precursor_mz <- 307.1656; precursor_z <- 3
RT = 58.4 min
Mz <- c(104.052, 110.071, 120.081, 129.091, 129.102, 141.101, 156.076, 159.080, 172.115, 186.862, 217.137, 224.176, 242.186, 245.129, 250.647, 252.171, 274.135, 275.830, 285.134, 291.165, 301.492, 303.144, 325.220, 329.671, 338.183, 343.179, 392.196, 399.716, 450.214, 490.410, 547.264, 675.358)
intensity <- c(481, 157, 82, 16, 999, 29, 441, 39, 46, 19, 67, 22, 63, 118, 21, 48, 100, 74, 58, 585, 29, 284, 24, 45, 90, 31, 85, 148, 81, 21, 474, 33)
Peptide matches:
- MIKPFFH (confident, 99%)
Formula: C46H66N10O8S | Explained intensity: 56% | Neutral mass: 918.475 Da | Termini: one end was not made by the enzyme | Residues whose order the peaks leave open: M1-I2
Annotated peaks:
immonium M: 104.052
immonium H: 110.071
immonium F: 120.081
y_1: 156.076
a_2: 217.137
int. IK: 242.186
b_2: 245.129
y_4 2+: 274.135
y_2-H2O: 285.134
prec-NH3 3+: 301.492
y_2: 303.144
y_5-NH3 2+: 329.671
y_5 2+: 338.183
int. PFF: 392.196
y_3: 450.214
y_4: 547.264
y_5: 675.358

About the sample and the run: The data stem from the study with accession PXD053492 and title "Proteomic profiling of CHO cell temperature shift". Sampled organism(s): Cricetulus griseus. The sample: strain: CHO-K1 (monoclonal antibody producing); material: cells; medium: SFM-II; treatment: temperature shift to 31 °C. Digestion: trypsin. Mass spectrometer: Orbitrap Eclipse. Fragmentation method: HCD.